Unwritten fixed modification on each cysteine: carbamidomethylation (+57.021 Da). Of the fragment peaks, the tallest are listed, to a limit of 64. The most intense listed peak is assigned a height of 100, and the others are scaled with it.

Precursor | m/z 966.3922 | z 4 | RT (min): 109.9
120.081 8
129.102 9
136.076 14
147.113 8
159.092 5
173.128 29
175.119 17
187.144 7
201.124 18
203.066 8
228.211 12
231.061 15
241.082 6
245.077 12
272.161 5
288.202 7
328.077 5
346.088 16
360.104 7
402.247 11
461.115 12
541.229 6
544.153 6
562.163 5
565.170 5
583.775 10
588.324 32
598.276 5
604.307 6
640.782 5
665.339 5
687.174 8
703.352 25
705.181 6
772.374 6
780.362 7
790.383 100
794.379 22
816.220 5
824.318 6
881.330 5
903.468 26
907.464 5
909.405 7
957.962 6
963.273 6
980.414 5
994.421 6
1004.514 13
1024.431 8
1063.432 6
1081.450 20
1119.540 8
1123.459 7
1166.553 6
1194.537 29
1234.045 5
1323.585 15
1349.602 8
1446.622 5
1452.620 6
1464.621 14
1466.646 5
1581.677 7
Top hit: TVAQQHDEDGIEEEDDDDDEIDDDDTISDWNLR
Conf.: 0.99
Competing matches: none
Mods: none
Monoisotopic mass: 3861.5369 Da
Precursor error: +0.7 ppm
Share of listed intensity explained: 70%
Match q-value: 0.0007
Source protein: Transportin-1 (TNPO1, Q92973)
Protein positions: 352-384
Protein's organism: Homo sapiens
Precursor neutral mass: 3861.540 Da
Peak identities:
120.081 8 ?
129.102 9 ?
136.076 14 ?
147.113 8 ?
159.092 5 Imm-W
173.128 29 a2
175.119 17 y1
187.144 7 ?
201.124 18 b2
203.066 8 internal SD
228.211 12 ?
231.061 15 internal DD
241.082 6 ?
245.077 12 internal DE
272.161 5 b3
288.202 7 y2
328.077 5 ?
346.088 16 internal DDD
360.104 7 internal DED
402.247 11 y3
461.115 12 internal DDDD
541.229 6 b10++
544.153 6 ?
562.163 5 ?
565.170 5 ?
583.775 10 ?
588.324 32 y4
598.276 5 ?
604.307 6 ?
640.782 5 ?
665.339 5 b6
687.174 8 ?
703.352 25 y5
705.181 6 ?
772.374 6 y6-H2O
780.362 7 b7
790.383 100 y6
794.379 22 ?
816.220 5 ?
824.318 6 ?
881.330 5 ?
903.468 26 y7
907.464 5 ?
909.405 7 b8
957.962 6 ?
963.273 6 ?
980.414 5 ?
994.421 6 ?
1004.514 13 y8
1024.431 8 b9
1063.432 6 ?
1081.450 20 b10
1119.540 8 y9
1123.459 7 ?
1166.553 6 ?
1194.537 29 b11
1234.045 5 ?
1323.585 15 b12
1349.602 8 y11
1446.622 5 y12-H2O
1452.620 6 b13
1464.621 14 y12
1466.646 5 ?
1581.677 7 b14

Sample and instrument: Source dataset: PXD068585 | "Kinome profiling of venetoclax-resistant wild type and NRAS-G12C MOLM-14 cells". The material is from Homo sapiens. The sample: strain: MOLM-14; material: cells; genotype: NRAS G12C; extract: multiplexed kinase inhibitor bead enrichment. Protein cleavage by trypsin. The fragmentation method was HCD, and the measurements were made on Q Exactive HF.